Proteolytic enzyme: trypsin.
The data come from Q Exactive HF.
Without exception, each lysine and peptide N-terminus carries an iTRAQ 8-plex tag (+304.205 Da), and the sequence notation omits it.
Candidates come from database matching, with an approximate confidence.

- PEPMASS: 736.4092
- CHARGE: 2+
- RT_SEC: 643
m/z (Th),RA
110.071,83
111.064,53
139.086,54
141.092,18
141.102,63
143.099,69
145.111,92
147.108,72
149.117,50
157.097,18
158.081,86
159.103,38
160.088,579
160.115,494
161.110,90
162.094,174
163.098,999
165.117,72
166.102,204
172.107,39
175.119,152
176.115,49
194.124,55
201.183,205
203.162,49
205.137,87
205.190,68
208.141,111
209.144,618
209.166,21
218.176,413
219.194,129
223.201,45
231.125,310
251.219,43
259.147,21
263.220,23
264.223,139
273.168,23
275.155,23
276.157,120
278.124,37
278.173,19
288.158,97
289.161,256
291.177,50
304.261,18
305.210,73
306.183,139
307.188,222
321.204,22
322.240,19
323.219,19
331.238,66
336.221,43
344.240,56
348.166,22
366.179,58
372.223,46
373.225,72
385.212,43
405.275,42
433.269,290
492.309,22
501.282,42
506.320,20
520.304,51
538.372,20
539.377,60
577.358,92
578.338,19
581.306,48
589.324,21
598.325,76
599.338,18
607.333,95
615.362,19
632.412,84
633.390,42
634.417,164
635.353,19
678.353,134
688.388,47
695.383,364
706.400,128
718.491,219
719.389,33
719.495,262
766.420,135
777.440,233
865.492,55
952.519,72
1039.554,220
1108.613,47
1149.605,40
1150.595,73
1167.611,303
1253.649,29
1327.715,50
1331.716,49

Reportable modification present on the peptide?
Modifications to report: none.

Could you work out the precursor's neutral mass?
M = (m/z − 1.00728) × 2 = 1470.804 Da.

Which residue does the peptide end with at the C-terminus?
That is arginine (R).

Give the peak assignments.
175.119 y1 +R; 501.282 y4 +PTQ; 598.325 y5 +P; 695.383 y6 +P; 766.420 y7 +A; 865.492 y8 +V; 952.519 y9 +S; 1039.554 y10 +S; 433.269 b1 +Q; 520.304 b2 +S; 607.333 b3 +S; 706.400 b4 +V; 777.440 b5 +A; 581.306 y5-NH3; 678.353 y6-NH3; 589.324 b3-H2O; 688.388 b4-H2O; 405.275 a1; 492.309 a2; 305.210 whole tag

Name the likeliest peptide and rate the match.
{"QSSVAPPPTQR": "99%"}

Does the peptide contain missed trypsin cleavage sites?
None present.

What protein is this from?
Synaptic Ras GTPase activating protein 1b (A0A3Q1HWS6), residues 1086 to 1096 (other genes whose proteins hold it: 2).

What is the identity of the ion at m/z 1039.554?
m/z 1039.554 = y10; the last 10 residues (SSVAPPPTQR), charge 1+.

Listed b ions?
b1, b2, b3, b4 and b5.